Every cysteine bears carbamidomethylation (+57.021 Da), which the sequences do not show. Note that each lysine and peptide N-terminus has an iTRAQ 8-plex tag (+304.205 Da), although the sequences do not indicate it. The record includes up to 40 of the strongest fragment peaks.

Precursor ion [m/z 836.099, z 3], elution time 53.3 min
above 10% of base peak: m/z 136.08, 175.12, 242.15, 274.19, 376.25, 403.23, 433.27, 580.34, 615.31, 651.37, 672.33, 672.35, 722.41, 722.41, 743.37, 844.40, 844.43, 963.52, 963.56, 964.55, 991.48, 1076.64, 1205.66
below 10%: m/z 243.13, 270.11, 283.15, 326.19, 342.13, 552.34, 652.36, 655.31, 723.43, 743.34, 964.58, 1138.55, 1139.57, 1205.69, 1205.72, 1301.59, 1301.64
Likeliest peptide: AGFAALQLEYFFTAGPDEVR, 0.99
Elemental formula: C110[13C]7H172N27[15N]O33
Cleavages seen: 17 of 19
Source protein: Obg-like ATPase 1 (OLA1, A0ABI7ZCH6)
Residues: 298-317
Species: Felis catus
Neutral mass: 2505.275 Da
Order taken from the database: L6-Q7, P16-D17
Annotation:
136.08  immonium Y
175.12  y1
242.15  internal LQ
243.13  internal LE
270.11  internal GPD
274.19  y2
342.13  internal PDE
376.25  b1
403.23  y3
433.27  b2
552.34  a3
580.34  b3
615.31  y5
651.37  b4
655.31  y6-NH3
672.33  y6
722.41  b5
743.37  y7
844.40  y8
963.56  b7
991.48  y9
1076.64  b8
1138.55  y10
1205.69  b9
1301.64  y11

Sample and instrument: Organism of origin: Felis catus. Sample details: time: 7 days post-infection. Digestion protease: trypsin. For these measurements the instrument was TripleTOF 5600.